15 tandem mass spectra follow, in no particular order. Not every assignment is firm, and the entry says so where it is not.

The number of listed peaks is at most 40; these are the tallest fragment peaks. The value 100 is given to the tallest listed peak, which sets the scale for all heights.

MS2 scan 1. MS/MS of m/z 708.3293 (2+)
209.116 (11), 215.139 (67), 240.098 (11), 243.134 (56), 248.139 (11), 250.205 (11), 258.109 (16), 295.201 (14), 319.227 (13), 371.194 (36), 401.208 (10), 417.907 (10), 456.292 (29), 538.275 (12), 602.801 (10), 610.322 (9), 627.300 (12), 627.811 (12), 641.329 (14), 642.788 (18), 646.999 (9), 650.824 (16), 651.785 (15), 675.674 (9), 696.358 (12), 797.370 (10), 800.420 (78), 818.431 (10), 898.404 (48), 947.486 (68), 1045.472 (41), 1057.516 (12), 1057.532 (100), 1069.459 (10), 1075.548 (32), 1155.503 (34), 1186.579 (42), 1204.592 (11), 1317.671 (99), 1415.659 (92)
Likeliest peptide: IEQFSQEHS[Phospho]VK[Label:2H(4)]
Probability correct: 99%
Next best: none in contention
Ion assignments: y2 at 250.205, y7 at 898.404, y8 at 1045.472, y10^2 at 651.785, b2 at 243.134, b3 at 371.194, y3-H3PO4 at 319.227, y4-H3PO4 at 456.292, y7-H3PO4 at 800.420, y8-H3PO4 at 947.486, y9-H3PO4 at 1075.548, y9-H2O at 1155.503, y9-H3PO4^2 at 538.275, y10-H3PO4 at 1204.592, y10-H3PO4^2 at 602.801, y10-H2O^2 at 642.788, a2 at 215.139, precursor at 1415.659, int(EQ-H2O) at 240.098, int(EQ) at 258.109

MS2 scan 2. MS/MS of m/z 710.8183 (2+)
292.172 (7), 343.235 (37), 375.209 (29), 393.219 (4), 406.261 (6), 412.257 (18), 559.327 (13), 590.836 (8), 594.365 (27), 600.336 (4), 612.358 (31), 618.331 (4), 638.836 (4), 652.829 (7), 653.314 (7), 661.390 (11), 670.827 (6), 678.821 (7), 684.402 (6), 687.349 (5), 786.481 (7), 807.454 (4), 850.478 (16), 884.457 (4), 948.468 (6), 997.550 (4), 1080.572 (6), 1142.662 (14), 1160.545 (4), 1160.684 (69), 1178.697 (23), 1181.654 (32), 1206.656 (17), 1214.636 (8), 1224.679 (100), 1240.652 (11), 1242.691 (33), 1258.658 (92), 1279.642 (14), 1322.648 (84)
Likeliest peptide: R[Label:13C(6)]ET[Phospho]PS[Phospho]PR[Label:13C(6)]PM[Oxidation]R[Label:13C(6)]
Probability correct: 90%
Next best: none in contention
Ion assignments: y5 at 684.402, y7 at 948.468, b2 at 292.172, y7-H3PO4 at 850.478, y7-CH4SO at 884.457, y9-H3PO4 at 1160.545, b3-H3PO4 at 375.209, precursor-CH4SO^2 at 678.821

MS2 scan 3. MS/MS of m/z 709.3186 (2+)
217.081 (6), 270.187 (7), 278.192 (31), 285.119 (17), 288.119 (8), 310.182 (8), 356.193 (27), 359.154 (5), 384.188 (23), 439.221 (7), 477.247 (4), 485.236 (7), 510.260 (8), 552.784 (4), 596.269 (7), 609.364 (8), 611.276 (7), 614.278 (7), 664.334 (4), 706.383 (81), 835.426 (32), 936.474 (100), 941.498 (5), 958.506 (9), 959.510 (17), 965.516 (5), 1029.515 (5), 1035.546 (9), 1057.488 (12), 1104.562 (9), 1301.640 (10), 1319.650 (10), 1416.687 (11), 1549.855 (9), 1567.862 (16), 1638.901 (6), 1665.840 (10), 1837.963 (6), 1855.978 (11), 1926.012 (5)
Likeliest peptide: SGAS[Phospho]VTEPVAEER[Label:13C(6)]
Probability correct: 90%
Next best: S[Phospho]GASVTEPVAEER[Label:13C(6)] (10%)
The peaks do not settle the modification site.
Ion assignments for the first candidate: y2 at 310.182, y3 at 439.221, y4 at 510.260, y6 at 706.383, y7 at 835.426, y8 at 936.474, y9 at 1035.546, y10-H3PO4 at 1104.562, y10-H3PO4^2 at 552.784, b4-H3PO4 at 285.119, b5-H3PO4 at 384.188, b6-H3PO4 at 485.236, b7-H3PO4 at 614.278

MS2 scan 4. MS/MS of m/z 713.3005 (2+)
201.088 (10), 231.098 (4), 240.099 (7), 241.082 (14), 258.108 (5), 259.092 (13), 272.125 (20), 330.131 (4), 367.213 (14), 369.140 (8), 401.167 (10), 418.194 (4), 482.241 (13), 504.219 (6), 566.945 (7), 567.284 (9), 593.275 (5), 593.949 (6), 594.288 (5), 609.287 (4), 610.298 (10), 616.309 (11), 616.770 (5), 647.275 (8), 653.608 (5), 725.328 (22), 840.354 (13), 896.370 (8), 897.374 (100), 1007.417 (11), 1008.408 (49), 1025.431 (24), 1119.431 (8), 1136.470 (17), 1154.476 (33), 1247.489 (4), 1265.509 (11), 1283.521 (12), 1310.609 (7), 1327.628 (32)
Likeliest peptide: AAEEQGDDQDSEK[Label:2H(4)]
Probability correct: 99%
Next best: none in contention
Ion assignments: y3 at 367.213, y4 at 482.241, y5 at 610.298, y6 at 725.328, y7 at 840.354, y8 at 897.374, y9 at 1025.431, y10 at 1154.476, y11 at 1283.521, b3 at 272.125, b4 at 401.167, y5-NH3 at 593.275, y9-H2O at 1007.417, y9-NH3 at 1008.408, y9-H2O^2 at 504.219, y10-H2O at 1136.470, y11-H2O at 1265.509, int(AE) at 201.088, int(EE-CO) at 231.098, int(EQ-H2O) at 240.099, int(EE-H2O) at 241.082, int(EQ) at 258.108, int(EE) at 259.092, int(AEE) at 330.131

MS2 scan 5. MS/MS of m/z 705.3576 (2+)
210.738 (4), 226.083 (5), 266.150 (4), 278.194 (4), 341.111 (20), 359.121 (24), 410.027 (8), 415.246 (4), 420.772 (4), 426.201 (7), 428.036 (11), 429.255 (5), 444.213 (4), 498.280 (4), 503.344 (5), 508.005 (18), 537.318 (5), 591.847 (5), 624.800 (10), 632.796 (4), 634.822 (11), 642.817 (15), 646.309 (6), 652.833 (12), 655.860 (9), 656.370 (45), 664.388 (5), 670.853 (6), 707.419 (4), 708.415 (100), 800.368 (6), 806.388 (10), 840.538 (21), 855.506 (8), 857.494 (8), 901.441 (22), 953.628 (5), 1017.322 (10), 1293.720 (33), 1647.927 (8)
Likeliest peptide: ENDIK[Label:2H(4)]PLT[Phospho]SFR[Label:13C(6)]
Probability correct: 80%
Next best: ENDIK[Label:2H(4)]PLTS[Phospho]FR[Label:13C(6)] (20%)
The peaks do not settle the modification site.
Ion assignments for the first candidate: y3 at 415.246, y6 at 806.388, b3 at 359.121, y4-H3PO4 at 498.280, y6-H3PO4 at 708.415, y7-H3PO4 at 840.538, y7-H3PO4^2 at 420.772, y8-H3PO4 at 953.628, y10-H3PO4^2 at 591.847, b2-H2O at 226.083, b3-H2O at 341.111, precursor-H3PO4^2 at 656.370

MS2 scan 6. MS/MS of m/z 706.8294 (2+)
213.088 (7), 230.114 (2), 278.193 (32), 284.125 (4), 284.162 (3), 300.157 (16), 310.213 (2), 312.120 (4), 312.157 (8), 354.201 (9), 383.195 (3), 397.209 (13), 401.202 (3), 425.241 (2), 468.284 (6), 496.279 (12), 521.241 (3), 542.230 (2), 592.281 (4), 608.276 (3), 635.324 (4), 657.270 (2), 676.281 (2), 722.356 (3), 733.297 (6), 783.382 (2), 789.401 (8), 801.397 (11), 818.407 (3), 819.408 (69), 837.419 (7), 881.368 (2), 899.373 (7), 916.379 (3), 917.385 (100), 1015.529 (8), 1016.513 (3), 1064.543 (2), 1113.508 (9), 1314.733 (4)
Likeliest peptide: LADPVPSGGSSS[Phospho]PR[Label:13C(6)]
Probability correct: 80%
Next best: LADPVPSGGS[Phospho]SSPR[Label:13C(6)] (10%); LADPVPSGGSS[Phospho]SPR[Label:13C(6)] (10%)
The peaks do not settle the modification site.
Ion assignments for the first candidate: y2 at 278.193, y6 at 676.281, y7 at 733.297, y9 at 917.385, y11 at 1113.508, b3 at 300.157, b4 at 397.209, b5 at 496.279, y7-H3PO4 at 635.324, y8-H3PO4 at 722.356, y9-H3PO4 at 819.408, y9-H2O at 899.373, y11-H3PO4 at 1015.529, a5 at 468.284, int(DP) at 213.088, int(ADP) at 284.125, int(VPS) at 284.162, int(DPV) at 312.157, int(ADPV) at 383.195

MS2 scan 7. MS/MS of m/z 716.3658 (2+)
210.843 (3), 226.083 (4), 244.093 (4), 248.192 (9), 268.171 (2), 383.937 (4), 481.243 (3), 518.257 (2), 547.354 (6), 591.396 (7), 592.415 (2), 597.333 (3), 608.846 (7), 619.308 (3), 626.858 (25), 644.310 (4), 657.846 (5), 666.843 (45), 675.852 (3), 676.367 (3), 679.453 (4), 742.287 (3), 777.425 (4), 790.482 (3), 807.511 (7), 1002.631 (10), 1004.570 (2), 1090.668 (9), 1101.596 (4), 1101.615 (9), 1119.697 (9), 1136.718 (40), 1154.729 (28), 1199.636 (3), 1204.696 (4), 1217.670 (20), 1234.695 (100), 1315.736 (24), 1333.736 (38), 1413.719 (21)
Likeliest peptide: ENSPVQSIR[Label:13C(6)]S[Phospho]PK[Label:2H(4)]
Probability correct: 70%
Next best: ENSPVQS[Phospho]IR[Label:13C(6)]SPK[Label:2H(4)] (15%)
The peaks do not settle the modification site.
Ion assignments for the first candidate: y2 at 248.192, y6 at 777.425, y8 at 1004.570, y9 at 1101.615, b2 at 244.093, y5-H3PO4 at 592.415, y6-H3PO4 at 679.453, y7-H3PO4 at 807.511, y10-H3PO4 at 1090.668, y11-H3PO4 at 1204.696, b2-H2O at 226.083

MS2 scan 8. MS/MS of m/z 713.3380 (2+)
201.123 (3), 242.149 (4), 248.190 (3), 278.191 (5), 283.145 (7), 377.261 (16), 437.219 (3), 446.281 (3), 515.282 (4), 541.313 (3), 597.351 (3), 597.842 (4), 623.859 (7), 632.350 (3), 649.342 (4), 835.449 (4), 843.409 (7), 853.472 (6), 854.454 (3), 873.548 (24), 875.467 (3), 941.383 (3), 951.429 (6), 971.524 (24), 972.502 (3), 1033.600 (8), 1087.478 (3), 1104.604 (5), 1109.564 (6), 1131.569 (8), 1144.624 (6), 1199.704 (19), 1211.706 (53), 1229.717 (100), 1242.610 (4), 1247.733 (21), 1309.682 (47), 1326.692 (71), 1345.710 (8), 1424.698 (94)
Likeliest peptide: LSSS[Phospho]PPR[Label:13C(6)]AS[Phospho]PVR[Label:13C(6)]
Probability correct: 45%
Next best: LSS[Phospho]SPPR[Label:13C(6)]AS[Phospho]PVR[Label:13C(6)] (25%); LS[Phospho]SSPPR[Label:13C(6)]AS[Phospho]PVR[Label:13C(6)] (15%)
The peaks do not settle the modification site.
Ion assignments for the first candidate: y3 at 377.261, y8 at 971.524, b2 at 201.123, y4-H3PO4 at 446.281, y8-H3PO4 at 873.548, b9-H3PO4 at 951.429

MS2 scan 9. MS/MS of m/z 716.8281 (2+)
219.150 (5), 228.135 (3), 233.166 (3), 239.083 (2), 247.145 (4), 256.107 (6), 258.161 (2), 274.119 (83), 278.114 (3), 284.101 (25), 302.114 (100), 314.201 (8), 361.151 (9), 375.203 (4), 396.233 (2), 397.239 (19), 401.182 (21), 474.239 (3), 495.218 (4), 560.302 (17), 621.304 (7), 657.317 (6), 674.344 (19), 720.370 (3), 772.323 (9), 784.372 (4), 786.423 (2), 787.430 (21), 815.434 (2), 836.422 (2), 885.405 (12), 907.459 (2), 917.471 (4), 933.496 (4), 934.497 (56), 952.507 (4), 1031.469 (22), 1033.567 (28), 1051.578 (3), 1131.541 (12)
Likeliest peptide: DWVFINYT[Phospho]YK[Label:2H(4)]
Probability correct: 50%
Next best: DWVFLNYT[Phospho]YK[Label:2H(4)] (50%)
The sequence fits with Ile and with Leu.
Ion assignments for the first candidate: y2 at 314.201, y3 at 495.218, y5 at 772.323, y6 at 885.405, y8 at 1131.541, b2 at 302.114, b3 at 401.182, y3-H3PO4 at 397.239, y4-H3PO4 at 560.302, y5-H3PO4 at 674.344, y6-H3PO4 at 787.430, y7-H3PO4 at 934.497, y8-H3PO4 at 1033.567, b2-H2O at 284.101, a2 at 274.119, int(VF-CO) at 219.150, int(IN) at 228.135, int(VF) at 247.145, int(NY) at 278.114, int(FIN) at 375.203

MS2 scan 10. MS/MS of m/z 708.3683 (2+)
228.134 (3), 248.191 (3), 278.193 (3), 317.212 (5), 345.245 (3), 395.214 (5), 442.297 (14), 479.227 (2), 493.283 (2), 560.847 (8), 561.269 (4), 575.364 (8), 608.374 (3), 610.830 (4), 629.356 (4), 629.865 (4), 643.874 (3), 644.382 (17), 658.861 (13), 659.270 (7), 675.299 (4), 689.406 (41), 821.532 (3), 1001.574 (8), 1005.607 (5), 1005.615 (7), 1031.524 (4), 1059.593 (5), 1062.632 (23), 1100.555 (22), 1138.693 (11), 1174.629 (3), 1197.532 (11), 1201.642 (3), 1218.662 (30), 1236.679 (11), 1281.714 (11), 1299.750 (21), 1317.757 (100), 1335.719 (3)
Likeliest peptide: S[Phospho]SVGPSK[Label:2H(4)]PVSQPR[Label:13C(6)]
Probability correct: 75%
Next best: SS[Phospho]VGPSK[Label:2H(4)]PVSQPR[Label:13C(6)] (25%)
The peaks do not settle the modification site.
Ion assignments for the first candidate: y2 at 278.193, y4 at 493.283, y6 at 689.406, y7 at 821.532, y9 at 1005.607, y10 at 1062.632, b7-H3PO4 at 629.356, b11-NH3^2 at 561.269

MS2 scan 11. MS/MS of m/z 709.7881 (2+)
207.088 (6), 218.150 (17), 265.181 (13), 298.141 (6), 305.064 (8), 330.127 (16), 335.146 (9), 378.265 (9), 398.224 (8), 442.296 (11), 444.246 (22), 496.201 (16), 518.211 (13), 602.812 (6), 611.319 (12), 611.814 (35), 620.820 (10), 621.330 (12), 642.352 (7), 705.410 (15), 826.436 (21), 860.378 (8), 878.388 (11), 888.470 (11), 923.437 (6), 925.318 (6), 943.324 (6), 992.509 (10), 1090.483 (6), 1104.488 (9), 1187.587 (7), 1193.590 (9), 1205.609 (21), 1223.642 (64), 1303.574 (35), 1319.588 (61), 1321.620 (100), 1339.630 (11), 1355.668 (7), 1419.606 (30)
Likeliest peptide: S[Phospho]HQNS[Phospho]PTELNK[Label:2H(4)]
Probability correct: 90%
Next best: none in contention
Ion assignments: y2 at 265.181, y3 at 378.265, y6 at 705.410, b2 at 305.064, y8-H3PO4 at 888.470, b2-H3PO4 at 207.088, b3-H3PO4 at 335.146, b8-H3PO4 at 943.324

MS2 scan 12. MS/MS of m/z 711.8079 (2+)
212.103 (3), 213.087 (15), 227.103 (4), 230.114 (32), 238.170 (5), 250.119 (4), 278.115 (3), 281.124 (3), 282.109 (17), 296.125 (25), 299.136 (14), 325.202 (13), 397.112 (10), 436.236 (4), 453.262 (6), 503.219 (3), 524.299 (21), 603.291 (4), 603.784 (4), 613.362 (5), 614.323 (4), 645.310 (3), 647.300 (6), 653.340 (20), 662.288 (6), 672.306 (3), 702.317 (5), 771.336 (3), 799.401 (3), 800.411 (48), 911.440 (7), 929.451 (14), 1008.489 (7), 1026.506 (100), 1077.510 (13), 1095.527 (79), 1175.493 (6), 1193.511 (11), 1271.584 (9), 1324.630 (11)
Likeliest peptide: TQS[Phospho]PEFEAQSSK[Label:2H(4)]
Probability correct: 99%
Next best: none in contention
Ion assignments: y2 at 238.170, y3 at 325.202, y4 at 453.262, y5 at 524.299, y6 at 653.340, y7 at 800.411, y8 at 929.451, y9 at 1026.506, y10 at 1193.511, b2 at 230.114, b3 at 397.112, y4-NH3 at 436.236, y8-H2O at 911.440, y9-H2O at 1008.489, y10-H3PO4 at 1095.527, y10-H2O at 1175.493, b2-H2O at 212.103, b2-NH3 at 213.087, b3-H3PO4 at 299.136, b6-H3PO4 at 672.306, int(PE) at 227.103, int(PEFE) at 503.219, int(PEFEAQ) at 702.317

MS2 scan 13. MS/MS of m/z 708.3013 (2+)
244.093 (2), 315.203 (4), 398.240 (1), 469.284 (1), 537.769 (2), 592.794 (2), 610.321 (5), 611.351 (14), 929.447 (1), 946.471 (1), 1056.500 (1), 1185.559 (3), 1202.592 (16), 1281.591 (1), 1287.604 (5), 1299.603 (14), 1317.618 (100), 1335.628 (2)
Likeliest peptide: DQQSSSSER[Label:13C(6)]GS[Phospho]R[Label:13C(6)]
Probability correct: 25%
Next best: DQQSSSS[Phospho]ER[Label:13C(6)]GSR[Label:13C(6)] (20%); DQQSS[Phospho]SSER[Label:13C(6)]GSR[Label:13C(6)] (15%); DQQS[Phospho]SSSER[Label:13C(6)]GSR[Label:13C(6)] (15%)
The peaks do not settle the modification site.
Ion assignments for the first candidate: b2 at 244.093, y9-H3PO4 at 946.471, y10-H3PO4^2 at 537.769, y11-H3PO4 at 1202.592

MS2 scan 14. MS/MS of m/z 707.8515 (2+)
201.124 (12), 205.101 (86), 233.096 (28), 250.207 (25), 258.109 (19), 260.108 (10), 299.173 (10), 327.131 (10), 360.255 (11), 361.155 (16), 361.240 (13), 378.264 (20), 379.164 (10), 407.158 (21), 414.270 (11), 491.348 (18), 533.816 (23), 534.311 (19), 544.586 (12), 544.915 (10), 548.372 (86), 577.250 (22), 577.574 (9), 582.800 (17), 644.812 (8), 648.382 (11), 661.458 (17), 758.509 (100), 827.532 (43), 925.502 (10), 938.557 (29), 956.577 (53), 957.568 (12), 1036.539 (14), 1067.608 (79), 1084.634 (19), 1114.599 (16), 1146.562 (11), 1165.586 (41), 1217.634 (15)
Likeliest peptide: TMQES[Phospho]PLGLQVK[Label:2H(4)]
Probability correct: 99%
Next best: none in contention
Ion assignments: y2 at 250.207, y3 at 378.264, y4 at 491.348, y5 at 548.372, y6 at 661.458, y7 at 758.509, y8 at 925.502, b2 at 233.096, b3 at 361.155, y3-H2O at 360.255, y3-NH3 at 361.240, y8-H3PO4 at 827.532, y8-H3PO4^2 at 414.270, y9-H3PO4 at 956.577, y9-H2O at 1036.539, y10-H3PO4 at 1084.634, y10-NH3 at 1165.586, y10-H2O^2 at 582.800, a2 at 205.101, int(QE) at 258.109, int(MQ) at 260.108, int(GLQ) at 299.173, y9-H3PO4 13C at 957.568

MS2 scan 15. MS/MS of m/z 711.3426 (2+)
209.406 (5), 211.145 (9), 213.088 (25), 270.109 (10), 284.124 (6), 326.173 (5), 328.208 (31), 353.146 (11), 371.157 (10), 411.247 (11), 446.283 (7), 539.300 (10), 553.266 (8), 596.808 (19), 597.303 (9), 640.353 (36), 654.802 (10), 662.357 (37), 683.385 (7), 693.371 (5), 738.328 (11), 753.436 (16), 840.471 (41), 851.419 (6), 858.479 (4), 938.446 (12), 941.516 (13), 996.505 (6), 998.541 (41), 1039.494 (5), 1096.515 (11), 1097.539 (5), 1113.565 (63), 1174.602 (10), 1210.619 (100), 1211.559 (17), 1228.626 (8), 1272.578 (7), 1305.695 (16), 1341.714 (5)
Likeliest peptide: LPDGTSLTQT[Phospho]FR[Label:13C(6)]
Probability correct: 90%
Next best: LPDGTSLT[Phospho]QTFR[Label:13C(6)] (5%)
The peaks do not settle the modification site.
Ion assignments for the first candidate: y2 at 328.208, y5 at 738.328, y6 at 851.419, y7 at 938.446, y8 at 1039.494, y9 at 1096.515, y11^2 at 654.802, b2 at 211.145, b3 at 326.173, y3-H3PO4 at 411.247, y4-H3PO4 at 539.300, y5-H3PO4 at 640.353, y6-H3PO4 at 753.436, y7-H3PO4 at 840.471, y8-H3PO4 at 941.516, y9-H3PO4 at 998.541, y10-H3PO4 at 1113.565, y11-H3PO4 at 1210.619, b6-H2O at 553.266, b10-H3PO4 at 996.505, precursor-H3PO4^2 at 662.357, int(PD) at 213.088, int(PDG) at 270.109, int(PDGT) at 371.157

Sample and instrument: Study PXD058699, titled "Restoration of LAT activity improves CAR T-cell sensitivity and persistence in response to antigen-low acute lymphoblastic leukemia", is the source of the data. The sample originates from Homo sapiens. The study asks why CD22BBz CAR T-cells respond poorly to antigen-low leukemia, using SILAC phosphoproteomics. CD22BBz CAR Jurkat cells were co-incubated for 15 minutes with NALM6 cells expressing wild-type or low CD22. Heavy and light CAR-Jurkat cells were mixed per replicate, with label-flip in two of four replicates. The protease here was trypsin. Measured on Q Exactive HF-X. Peaks come from MaxQuant's processed lists, in which most multiply charged fragments are given as 1+.